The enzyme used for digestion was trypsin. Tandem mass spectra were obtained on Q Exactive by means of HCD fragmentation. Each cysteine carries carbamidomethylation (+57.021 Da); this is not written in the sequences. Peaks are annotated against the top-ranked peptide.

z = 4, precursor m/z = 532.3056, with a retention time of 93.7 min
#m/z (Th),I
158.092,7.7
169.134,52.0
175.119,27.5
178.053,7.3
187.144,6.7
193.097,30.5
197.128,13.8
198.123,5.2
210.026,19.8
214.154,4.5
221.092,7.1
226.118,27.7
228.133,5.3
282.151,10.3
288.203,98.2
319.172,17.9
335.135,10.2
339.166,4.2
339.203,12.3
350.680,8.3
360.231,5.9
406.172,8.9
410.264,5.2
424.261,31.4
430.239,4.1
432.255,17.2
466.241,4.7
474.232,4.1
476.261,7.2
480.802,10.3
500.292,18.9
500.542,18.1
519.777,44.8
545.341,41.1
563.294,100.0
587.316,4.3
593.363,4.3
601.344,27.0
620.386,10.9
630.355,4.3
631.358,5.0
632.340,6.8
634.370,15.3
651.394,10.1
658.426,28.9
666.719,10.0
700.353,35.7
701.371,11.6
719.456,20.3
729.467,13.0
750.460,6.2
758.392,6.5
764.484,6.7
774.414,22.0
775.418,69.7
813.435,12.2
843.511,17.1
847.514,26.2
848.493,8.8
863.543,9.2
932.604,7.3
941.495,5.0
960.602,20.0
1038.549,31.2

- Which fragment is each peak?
  y1+	175.119
y3+	466.241
y4+	563.294
y4++	282.151
y5+	700.353
y5++	350.680
y6+	813.435
y7+	941.495
y8+	1038.549
y8++	519.777
y15+++	601.344
y16+++	634.370
y17+++	666.719
y17++++	500.292
b3+	226.118
b9+	847.514
b9++	424.261
b12++	593.363
y1-NH3+	158.092
a3+	198.123
internal-QLP	339.203
internal-PQLH	476.261
internal-PVARPV	620.386
y17++++ 13C	500.542

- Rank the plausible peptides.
  GAPVARPVVQLPQLHPYQR
Estimated confidence: 0.95